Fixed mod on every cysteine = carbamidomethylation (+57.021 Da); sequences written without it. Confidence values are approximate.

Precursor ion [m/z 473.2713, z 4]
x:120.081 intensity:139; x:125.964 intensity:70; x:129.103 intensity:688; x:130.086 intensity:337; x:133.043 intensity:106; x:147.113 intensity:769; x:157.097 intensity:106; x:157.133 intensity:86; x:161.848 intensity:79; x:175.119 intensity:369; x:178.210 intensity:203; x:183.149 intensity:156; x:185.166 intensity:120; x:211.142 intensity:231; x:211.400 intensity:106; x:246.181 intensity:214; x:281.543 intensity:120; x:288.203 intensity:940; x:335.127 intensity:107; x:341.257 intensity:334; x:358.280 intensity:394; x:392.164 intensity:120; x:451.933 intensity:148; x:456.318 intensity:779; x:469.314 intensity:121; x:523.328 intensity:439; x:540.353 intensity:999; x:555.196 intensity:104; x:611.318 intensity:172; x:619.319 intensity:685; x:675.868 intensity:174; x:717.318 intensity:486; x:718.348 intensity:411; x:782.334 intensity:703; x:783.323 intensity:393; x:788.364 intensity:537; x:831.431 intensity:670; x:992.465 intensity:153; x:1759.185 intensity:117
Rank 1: KLVQALCNEHQIPLVK (90%)
PTMs: only the fixed ones; Formula: C84H144N24O23S; Calculated mass: 1889.0557 Da; Error: +0.2 ppm; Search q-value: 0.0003; Residues whose order the peaks leave open: K1-V3, C7-I12, P13-L14
Annotation:
x:120.081 intensity:139 ion:unassigned; x:125.964 intensity:70 ion:unassigned; x:129.103 intensity:688 ion:y1-H2O; x:130.086 intensity:337 ion:y1-NH3; x:133.043 intensity:106 ion:immonium C(cam); x:147.113 intensity:769 ion:y1; x:157.097 intensity:106 ion:unassigned; x:157.133 intensity:86 ion:unassigned; x:161.848 intensity:79 ion:unassigned; x:175.119 intensity:369 ion:unassigned; x:178.210 intensity:203 ion:unassigned; x:183.149 intensity:156 ion:unassigned; x:185.166 intensity:120 ion:unassigned; x:211.142 intensity:231 ion:unassigned; x:211.400 intensity:106 ion:unassigned; x:246.181 intensity:214 ion:y2; x:281.543 intensity:120 ion:unassigned; x:288.203 intensity:940 ion:unassigned; x:335.127 intensity:107 ion:unassigned; x:341.257 intensity:334 ion:b3; x:358.280 intensity:394 ion:unassigned; x:392.164 intensity:120 ion:unassigned; x:451.933 intensity:148 ion:unassigned; x:456.318 intensity:779 ion:y4; x:469.314 intensity:121 ion:b4; x:523.328 intensity:439 ion:b5-NH3; x:540.353 intensity:999 ion:b5; x:555.196 intensity:104 ion:unassigned; x:611.318 intensity:172 ion:unassigned; x:619.319 intensity:685 ion:y10 2+; x:675.868 intensity:174 ion:y11 2+; x:717.318 intensity:486 ion:unassigned; x:718.348 intensity:411 ion:unassigned; x:782.334 intensity:703 ion:unassigned; x:783.323 intensity:393 ion:unassigned; x:788.364 intensity:537 ion:unassigned; x:831.431 intensity:670 ion:unassigned; x:992.465 intensity:153 ion:unassigned; x:1759.185 intensity:117 ion:unassigned

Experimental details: The study covers Spodoptera frugiperda and Trichoplusia ni. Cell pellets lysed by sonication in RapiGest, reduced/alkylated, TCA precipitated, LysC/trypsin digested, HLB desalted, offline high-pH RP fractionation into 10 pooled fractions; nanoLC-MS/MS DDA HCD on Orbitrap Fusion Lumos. Sample details: strain: High Five; material: cells; extract: tryptic peptides, high pH reversed-phase prefractionated; method: MaxQuant Andromeda peak list, HCD FTMS. Proteins were subjected to digestion with trypsin. Note that fragments of known charge are reported as if singly charged.